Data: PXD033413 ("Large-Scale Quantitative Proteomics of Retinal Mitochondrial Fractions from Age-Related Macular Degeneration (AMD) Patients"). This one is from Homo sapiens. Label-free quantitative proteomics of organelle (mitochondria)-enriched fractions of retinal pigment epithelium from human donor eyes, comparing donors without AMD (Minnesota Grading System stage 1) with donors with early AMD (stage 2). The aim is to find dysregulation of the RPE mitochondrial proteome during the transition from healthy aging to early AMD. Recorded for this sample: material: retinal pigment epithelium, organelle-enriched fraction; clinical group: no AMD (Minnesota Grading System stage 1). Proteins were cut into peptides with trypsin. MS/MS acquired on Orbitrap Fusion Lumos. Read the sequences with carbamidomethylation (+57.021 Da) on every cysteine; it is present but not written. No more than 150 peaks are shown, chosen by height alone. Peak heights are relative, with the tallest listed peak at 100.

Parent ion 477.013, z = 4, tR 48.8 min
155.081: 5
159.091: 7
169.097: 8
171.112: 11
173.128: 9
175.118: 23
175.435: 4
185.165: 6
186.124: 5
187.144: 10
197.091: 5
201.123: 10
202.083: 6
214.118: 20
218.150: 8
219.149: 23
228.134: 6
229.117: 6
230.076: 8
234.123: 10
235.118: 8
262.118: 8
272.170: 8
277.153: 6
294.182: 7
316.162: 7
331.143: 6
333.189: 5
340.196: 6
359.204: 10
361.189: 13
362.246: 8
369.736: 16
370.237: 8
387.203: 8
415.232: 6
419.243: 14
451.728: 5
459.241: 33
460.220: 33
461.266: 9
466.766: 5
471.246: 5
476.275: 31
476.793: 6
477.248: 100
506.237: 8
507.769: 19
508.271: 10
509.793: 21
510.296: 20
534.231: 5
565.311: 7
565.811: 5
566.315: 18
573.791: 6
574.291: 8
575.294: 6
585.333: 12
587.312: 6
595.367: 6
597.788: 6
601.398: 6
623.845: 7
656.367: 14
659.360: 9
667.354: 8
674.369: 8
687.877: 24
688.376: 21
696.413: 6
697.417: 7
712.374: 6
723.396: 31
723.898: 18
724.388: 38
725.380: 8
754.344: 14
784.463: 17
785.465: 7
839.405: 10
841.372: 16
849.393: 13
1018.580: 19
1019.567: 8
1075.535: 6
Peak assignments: [(723.396, "y(14)++"), (687.877, "y(13)++"), (175.118, "y(1)"), (688.376, "y(13)++ isotope"), (509.793, "y(9)++"), (214.118, "b(2)"), (510.296, "y(9)++ isotope"), (1018.580, "y(9)"), (723.898, "y(14)++ isotope"), (784.463, "y(7)"), (656.367, "y(6)"), (361.189, "b(3)"), (585.333, "y(5)"), (659.360, "b(7)"), (461.266, "y(8)++"), (565.311, "y(10)-H2O++"), (785.465, "y(7) isotope"), (623.845, "y(11)++"), (228.134, "VAG internal"), (340.196, "y(9)+++"), (333.189, "a(3)"), (186.124, "a(2)"), (197.091, "b(2)-NH3"), (565.811, "y(10)-H2O++ isotope")]
Top hit: VNFVAGAVEPHKAPALER, probability 0.99
Modifications: none
Molecular formula: C86H137N25O24
Theoretical neutral mass: 1904.0268 Da
Intensity explained: 31%
Cleavages seen: 11 of 17
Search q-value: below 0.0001
Protein: V-type proton ATPase 116 kDa subunit a 3 (TCIRG1, Q13488)
Species: Homo sapiens
Precursor neutral mass: 1904.023 Da
Stretches of unproven order: V1-N2, G6-A7, V8-E9, P14-E17
Likely co-fragmented peptide: NDGTFLMR, 2+, precursor 477.23. Ions: b(2) 230.076, y(3) 419.243, y(4) 566.315, y(5) 667.354, y(7) 839.405